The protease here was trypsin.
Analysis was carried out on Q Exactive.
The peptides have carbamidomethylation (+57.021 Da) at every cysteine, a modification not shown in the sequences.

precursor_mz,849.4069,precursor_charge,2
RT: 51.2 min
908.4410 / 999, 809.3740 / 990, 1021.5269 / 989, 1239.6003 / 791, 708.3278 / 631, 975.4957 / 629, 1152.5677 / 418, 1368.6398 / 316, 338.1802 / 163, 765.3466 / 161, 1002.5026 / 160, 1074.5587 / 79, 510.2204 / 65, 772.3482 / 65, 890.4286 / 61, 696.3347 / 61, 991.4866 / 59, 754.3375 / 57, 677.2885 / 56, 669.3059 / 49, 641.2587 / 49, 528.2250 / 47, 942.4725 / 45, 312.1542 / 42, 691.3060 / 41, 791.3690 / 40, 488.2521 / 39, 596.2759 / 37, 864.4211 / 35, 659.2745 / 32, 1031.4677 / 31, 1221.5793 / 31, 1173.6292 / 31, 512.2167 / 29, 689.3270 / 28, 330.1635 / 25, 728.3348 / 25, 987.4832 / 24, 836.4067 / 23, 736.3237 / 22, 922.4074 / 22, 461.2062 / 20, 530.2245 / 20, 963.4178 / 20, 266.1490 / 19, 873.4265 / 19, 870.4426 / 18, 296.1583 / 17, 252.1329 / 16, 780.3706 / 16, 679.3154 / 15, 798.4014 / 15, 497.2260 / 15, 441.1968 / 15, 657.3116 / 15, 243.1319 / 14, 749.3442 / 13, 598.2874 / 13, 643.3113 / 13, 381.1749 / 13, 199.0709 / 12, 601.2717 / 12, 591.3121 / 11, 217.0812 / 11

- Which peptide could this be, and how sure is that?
  ESLESMLVTPTGDYR
Match confidence: 0.99

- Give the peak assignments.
  338.1802 (y_2); 708.3278 (y_6); 809.3740 (y_7); 908.4410 (y_8); 1021.5269 (y_9); 1152.5677 (y_10); 1239.6003 (y_11); 1368.6398 (y_12); 217.0812 (b_2); 330.1635 (b_3); 691.3060 (y_6-NH3); 791.3690 (y_7-H2O); 890.4286 (y_8-H2O); 1221.5793 (y_11-H2O); 199.0709 (b_2-H2O); 312.1542 (b_3-H2O); 441.1968 (b_4-H2O); 528.2250 (b_5-H2O); 772.3482 (b_7-H2O); 243.1319 (int. LE); 461.2062 (int. LESM)

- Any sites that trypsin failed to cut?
  No, none.

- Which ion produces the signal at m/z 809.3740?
  m/z 809.3740 = y_7; the last 7 residues (TPTGDYR), charge 1+.

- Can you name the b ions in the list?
  b2 and b3.